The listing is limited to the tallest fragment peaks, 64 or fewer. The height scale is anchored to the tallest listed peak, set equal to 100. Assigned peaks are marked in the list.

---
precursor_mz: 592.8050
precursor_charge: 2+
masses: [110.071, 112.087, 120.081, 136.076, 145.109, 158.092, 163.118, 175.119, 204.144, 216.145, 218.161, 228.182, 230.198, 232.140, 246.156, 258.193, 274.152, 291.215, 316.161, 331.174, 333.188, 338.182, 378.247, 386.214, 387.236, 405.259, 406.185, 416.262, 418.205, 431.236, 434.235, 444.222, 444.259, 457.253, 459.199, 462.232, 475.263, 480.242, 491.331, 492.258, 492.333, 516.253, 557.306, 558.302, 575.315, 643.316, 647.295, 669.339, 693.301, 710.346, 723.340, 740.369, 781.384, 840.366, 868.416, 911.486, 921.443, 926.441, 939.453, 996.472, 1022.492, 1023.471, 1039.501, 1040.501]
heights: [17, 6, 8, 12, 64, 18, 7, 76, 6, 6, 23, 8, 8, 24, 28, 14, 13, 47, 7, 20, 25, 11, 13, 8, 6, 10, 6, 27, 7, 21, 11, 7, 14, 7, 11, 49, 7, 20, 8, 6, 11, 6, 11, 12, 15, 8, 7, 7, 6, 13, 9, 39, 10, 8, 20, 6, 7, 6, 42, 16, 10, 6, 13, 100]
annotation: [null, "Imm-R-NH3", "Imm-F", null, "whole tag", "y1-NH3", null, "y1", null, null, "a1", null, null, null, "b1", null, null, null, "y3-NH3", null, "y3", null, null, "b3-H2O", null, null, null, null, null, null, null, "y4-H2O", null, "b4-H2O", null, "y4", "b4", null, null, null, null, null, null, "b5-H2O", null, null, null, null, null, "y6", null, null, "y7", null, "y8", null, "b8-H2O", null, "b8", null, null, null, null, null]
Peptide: [iTRAQ4plex]-TASATFESAR (99%)
Molecular formula: C47[13C]3H81N14[15N]O18
Monoisotopic mass: 1183.5955 Da
Mass error: -0.0 ppm
Matched intensity: 41%
Bonds covered: 8 of 9
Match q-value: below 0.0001
Taxon: Mus musculus
Precursor neutral mass: 1183.595 Da

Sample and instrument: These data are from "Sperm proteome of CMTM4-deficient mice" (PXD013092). The sample originates from Mus musculus. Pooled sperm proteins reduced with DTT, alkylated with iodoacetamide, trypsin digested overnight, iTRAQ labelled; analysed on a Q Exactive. The sample: material: sperm; itraq mix: Cmtm4 knockout and wild type. The peptides come from proteins digested with trypsin. Instrument = Q Exactive.